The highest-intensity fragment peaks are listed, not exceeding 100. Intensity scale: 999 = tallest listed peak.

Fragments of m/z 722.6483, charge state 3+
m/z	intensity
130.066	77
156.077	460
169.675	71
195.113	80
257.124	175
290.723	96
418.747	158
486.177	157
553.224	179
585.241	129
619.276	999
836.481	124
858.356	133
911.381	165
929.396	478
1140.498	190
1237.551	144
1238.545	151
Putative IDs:
- TSC[+57.0215]HVSWAPPENDGGSQVTH: 90%
Modifications: carbamidomethylation on C3
Elemental formula: C90H132N28O33S
Mass error: -0.1 ppm
Cleavages seen: 7 of 19
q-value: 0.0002
Peptide ends: one end was not made by the enzyme
Assignments: 156.077 y1 | 257.124 y2 | 1140.498 y11 | 1237.551 y12 | 619.276 y12++ | 486.177 b4 | 585.241 b5 | 858.356 b7 | 929.396 b8 | 911.381 b8-H2O | 195.113 int PP | 553.224 int PPEND | 1238.545 y12 M+1

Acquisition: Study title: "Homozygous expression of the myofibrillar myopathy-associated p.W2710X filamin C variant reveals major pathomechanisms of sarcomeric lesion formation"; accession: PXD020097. The sample comes from Mus musculus. Sample conditions: material: soleus muscle fiber sarcoplasm, laser-microdissected; extract: tryptic digest. Enzymatic digestion was performed using trypsin. Run on Q Exactive.